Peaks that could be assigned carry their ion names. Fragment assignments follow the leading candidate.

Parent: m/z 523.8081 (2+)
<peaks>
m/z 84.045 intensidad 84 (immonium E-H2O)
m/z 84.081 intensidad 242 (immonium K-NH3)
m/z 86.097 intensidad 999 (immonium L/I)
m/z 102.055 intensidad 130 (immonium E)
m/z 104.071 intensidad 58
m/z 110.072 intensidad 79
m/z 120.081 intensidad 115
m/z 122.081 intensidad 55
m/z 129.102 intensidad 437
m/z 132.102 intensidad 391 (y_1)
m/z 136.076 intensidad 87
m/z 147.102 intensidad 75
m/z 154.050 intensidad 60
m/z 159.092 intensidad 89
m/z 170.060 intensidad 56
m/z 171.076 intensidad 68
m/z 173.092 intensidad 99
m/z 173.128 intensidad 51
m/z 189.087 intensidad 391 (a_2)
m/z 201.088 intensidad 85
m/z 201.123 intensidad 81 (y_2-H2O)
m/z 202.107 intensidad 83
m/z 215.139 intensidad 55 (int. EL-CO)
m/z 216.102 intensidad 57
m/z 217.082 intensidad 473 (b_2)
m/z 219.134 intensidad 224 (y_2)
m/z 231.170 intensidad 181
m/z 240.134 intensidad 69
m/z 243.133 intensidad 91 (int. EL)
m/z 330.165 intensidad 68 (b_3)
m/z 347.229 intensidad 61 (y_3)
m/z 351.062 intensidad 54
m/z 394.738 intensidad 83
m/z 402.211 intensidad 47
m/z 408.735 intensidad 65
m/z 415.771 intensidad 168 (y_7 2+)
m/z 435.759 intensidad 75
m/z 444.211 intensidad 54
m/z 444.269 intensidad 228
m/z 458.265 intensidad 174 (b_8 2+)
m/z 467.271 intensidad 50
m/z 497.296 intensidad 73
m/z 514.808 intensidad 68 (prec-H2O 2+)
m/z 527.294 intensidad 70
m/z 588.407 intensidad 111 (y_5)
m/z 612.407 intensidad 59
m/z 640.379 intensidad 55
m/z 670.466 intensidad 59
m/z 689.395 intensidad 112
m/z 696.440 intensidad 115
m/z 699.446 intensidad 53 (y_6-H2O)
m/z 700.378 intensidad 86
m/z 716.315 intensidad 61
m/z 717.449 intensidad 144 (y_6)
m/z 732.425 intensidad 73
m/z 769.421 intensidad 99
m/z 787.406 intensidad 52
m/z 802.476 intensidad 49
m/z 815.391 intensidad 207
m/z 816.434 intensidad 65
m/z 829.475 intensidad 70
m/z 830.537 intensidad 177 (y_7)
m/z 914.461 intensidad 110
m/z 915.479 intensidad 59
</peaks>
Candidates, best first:
- SELEKLKSL	99%
PTMs: none | Formula: C46H83N11O16 | Monoisotopic mass: 1045.6019 Da | Precursor error: -0.3 ppm | Cleavages seen: 6 of 8 | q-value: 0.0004 | Source protein: Leucine zipper protein 1 (LUZP1, Q86V48) | Location: 181-189 | Protein's organism: Homo sapiens | Neutral mass: 1045.602 Da | Order not fixed by the main ion series: S1-E2, K5-L6

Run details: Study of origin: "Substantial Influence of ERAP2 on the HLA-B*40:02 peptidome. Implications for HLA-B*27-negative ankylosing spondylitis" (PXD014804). The sample originates from Homo sapiens. The sample: strain: HMy2.C1R transfected with HLA-B*40:02; material: B lymphoblastoid cells; extract: HLA class I-bound peptides (W6/32 immunoaffinity, acid elution). No enzymatic digestion preceded the measurement of these peptides. Acquired on Q Exactive with HCD.